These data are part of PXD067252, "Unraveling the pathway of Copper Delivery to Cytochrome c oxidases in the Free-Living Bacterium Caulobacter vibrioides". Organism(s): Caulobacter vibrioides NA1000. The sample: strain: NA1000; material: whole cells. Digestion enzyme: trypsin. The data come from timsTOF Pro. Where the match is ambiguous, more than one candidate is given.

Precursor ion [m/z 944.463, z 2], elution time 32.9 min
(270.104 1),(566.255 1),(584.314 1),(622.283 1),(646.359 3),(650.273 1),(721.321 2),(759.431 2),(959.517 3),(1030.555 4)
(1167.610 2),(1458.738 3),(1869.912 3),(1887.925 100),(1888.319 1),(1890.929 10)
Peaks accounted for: {"1887.925": "precursor", "1030.555": "y_10", "1458.738": "y_14", "646.359": "y_6", "959.517": "y_9", "721.321": "b_8", "1167.610": "y_11", "759.431": "y_7", "622.283": "a_7", "650.273": "b_7", "584.314": "y_11++"}
Peptide call: AGETAGYAHAAEISEAAIR 0.90
Modifications: none
Monoisotopic mass: 1886.9123 Da
Cleavages seen: 7 of 18
Protein: Zn-dependent protease TldD (CCNA_03522, A0A0H3CDI5)
Location: 73-91
Organism: Caulobacter vibrioides
Neutral mass: 1886.911 Da
Cleavage: one end was not made by the enzyme
Order not fixed by the main ion series: A1-A5, G6-Y7, A11-E12, S14-R19